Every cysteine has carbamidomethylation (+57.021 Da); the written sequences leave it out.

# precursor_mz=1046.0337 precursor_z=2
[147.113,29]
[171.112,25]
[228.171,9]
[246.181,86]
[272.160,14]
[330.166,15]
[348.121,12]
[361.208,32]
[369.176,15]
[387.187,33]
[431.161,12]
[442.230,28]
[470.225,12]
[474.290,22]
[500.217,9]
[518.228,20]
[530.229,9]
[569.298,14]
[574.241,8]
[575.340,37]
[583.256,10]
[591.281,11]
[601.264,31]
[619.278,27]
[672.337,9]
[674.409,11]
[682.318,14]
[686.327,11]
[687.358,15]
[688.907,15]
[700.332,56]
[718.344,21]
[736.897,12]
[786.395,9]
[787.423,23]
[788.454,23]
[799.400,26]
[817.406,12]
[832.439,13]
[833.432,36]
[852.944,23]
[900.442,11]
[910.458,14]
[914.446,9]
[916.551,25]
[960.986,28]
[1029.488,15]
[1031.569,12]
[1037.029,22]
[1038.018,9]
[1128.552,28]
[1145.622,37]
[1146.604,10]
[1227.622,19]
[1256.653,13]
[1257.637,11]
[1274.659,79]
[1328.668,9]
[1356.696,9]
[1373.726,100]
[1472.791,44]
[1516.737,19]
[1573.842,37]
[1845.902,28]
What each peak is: {"y1": 147.113, "y2": 246.181, "y3": 361.208, "y4": 474.290, "y5": 575.340, "y6": 674.409, "y7": 788.454, "y8": 916.551, "y9": 1031.569, "y10": 1145.622, "y11": 1274.659, "y12": 1373.726, "y12²⁺": 687.358, "y13": 1472.791, "y13²⁺": 736.897, "y14": 1573.842, "y14²⁺": 787.423, "y15²⁺": 852.944, "y16²⁺": 910.458, "y17²⁺": 960.986, "b2": 171.112, "b3": 272.160, "b4": 387.187, "b5": 518.228, "b6": 619.278, "b7": 718.344, "b8": 817.406, "b14": 1516.737, "b17": 1845.902, "y2-H2O": 228.171, "y11-H2O": 1256.653, "y11-NH3": 1257.637, "y12-NH3": 1356.696, "b4-H2O": 369.176, "b5-H2O": 500.217, "b6-H2O": 601.264, "b7-H2O": 700.332, "b8-H2O": 799.400, "b17-H2O²⁺": 914.446, "a6": 591.281, "parent-H2O²⁺": 1037.029, "internal LTD": 330.166, "internal TDM": 348.121, "internal VVEN": 442.230}
Hits:
#1 GLTDMTVVENDKNVTLDVK, 99%
Explained intensity: 81%
Protein match: Obscurin (PSYICH_LOCUS8494, A0A9P0GFX6)
Position in protein: 1535-1553
Observed mass: 2090.053 Da
Stretches of unproven order: G1-L2

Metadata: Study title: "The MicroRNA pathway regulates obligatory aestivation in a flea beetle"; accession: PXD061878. Sample source (organism): Psylliodes chrysocephalus. Recorded for this sample: material: whole body, adult females (pool of 4). Protease: trypsin. MS instrument: Q Exactive | fragmentation: HCD.